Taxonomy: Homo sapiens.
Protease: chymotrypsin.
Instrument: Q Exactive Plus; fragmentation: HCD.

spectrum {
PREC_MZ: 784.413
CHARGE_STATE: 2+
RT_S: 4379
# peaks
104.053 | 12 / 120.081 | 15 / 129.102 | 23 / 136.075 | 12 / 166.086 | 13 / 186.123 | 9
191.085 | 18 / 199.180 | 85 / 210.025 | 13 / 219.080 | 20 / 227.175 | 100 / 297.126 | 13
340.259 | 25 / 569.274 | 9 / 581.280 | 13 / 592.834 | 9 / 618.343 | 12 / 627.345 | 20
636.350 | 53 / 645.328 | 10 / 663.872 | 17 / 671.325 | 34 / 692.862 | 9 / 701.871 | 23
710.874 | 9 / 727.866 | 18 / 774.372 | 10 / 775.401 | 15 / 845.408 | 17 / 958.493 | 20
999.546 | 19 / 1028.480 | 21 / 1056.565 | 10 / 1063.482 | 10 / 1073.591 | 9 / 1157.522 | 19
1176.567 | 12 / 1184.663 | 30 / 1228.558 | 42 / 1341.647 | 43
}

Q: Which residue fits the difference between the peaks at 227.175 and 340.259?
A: The gap comes to 113.084. The residue that fits is leucine or isoleucine (L/I), residue mass 113.084.

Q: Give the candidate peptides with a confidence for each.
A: LLLAESRSEGKSMF (prob. 99%)

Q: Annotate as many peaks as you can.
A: immonium M 104.053 | immonium F 120.081 | y1 166.086 | int. GK 186.123 | int. SM-CO 191.085 | a2 199.180 | int. SM 219.080 | b2 227.175 | y2 297.126 | b3 340.259 | y5 569.274 | b11(2+) 592.834 | b12-H2O(2+) 627.345 | b12(2+) 636.350 | y12(2+) 671.325 | b13-H2O(2+) 692.862 | b13(2+) 701.871 | y13(2+) 727.866 | p-H2O(2+) 775.401 | b9 999.546 | y9 1028.480 | b10 1056.565 | y10 1157.522 | b11 1184.663 | y11 1228.558 | y12 1341.647

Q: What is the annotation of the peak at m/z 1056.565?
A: The ion b10 accounts for m/z 1056.565: the first 10 residues (LLLAESRSEG), charge 1+.